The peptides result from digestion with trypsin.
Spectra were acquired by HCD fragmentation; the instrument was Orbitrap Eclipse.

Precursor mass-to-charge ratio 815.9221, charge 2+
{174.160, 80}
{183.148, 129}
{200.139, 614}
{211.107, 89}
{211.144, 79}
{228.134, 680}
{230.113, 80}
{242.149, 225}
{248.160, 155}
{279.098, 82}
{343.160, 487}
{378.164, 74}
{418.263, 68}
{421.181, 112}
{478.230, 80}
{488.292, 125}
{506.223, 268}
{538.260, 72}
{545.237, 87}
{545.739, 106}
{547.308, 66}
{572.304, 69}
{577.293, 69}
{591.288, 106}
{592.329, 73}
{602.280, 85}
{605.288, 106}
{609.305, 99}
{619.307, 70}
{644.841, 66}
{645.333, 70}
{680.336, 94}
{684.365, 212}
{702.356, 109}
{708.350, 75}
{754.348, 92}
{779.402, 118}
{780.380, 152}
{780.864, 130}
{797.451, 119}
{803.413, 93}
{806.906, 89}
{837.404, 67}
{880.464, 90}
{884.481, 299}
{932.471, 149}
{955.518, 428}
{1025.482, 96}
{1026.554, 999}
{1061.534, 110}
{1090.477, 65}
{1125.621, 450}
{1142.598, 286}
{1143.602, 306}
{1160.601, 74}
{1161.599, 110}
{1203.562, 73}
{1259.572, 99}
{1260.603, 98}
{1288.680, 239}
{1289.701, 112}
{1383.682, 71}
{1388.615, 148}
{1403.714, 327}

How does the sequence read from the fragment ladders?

Given a precursor m/z of 815.9221 and a charge of 2+, the neutral mass equals 1629.830 Da.

For the y series, read from the C-terminus and start from water plus a proton (19.018):
y2 248.160: +229.142 = a mass that would fit K + T
y4 418.263: +170.103 = a mass that would fit A + V, or G + L/I
y5 547.308: +129.045 = E
y6 684.365: +137.057 = H
y7 797.451: +113.086 = L/I
y8 884.481: +87.030 = S
y9 955.518: +71.037 = A
y10 1026.554: +71.036 = A
y11 1125.621: +99.067 = V
y12 1288.680: +163.059 = Y
y13 1403.714: +115.034 = D
Step from the final y ion to the whole peptide (MH+): 227.12 = a mass that would fit A + R, or L/I + N, or Q + V

The b-ion series, read from the N-terminus, with a start of 1.007 (one proton):
b2 228.134: +227.127 = a mass that would fit A + R, or L/I + N, or Q + V
b3 343.160: +115.026 = D
b4 506.223: +163.063 = Y
b5 605.288: +99.065 = V
b 1383.682: +778.394 = a gap, left open
Last b ion to MH+ minus water: 229.14 = a mass that would fit K + T

That gives [227.127 Da]DYVAASLHE[170.103 Da][229.142 Da]; these steps do not settle the rest. Any L could be I.

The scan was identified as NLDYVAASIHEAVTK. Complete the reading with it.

227.127: NL, 227.127 by calculation
170.103: AV, 170.106 by calculation
229.142: TK, 229.143 by calculation
The peptide's calculated mass is 1629.836 Da.

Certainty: 99%
Peak assignments:
200.14: a_2
211.11: b_2-NH3
228.13: b_2
230.11: internal AAS
248.16: y_2
279.10: internal DY
343.16: b_3
378.16: internal DYV
418.26: y_4
478.23: a_4
506.22: b_4
547.31: y_5
577.29: a_5
605.29: b_5
644.84: y_12^2
684.37: y_6
702.36: y_13^2
797.45: y_7
806.91: p-H2O^2
884.48: y_8
955.52: y_9
1026.55: y_10
1125.62: y_11
1288.68: y_12
1383.68: b_13
1403.71: y_13
Apparently also in the isolation window: IQESFGDVYGIC[Carbamidomethyl]NK, 2+, precursor 815.38. Ions: b_2 242.15, y_3 421.18, y_5 591.29, y_6 754.35, y_11 1259.57, y_12 1388.62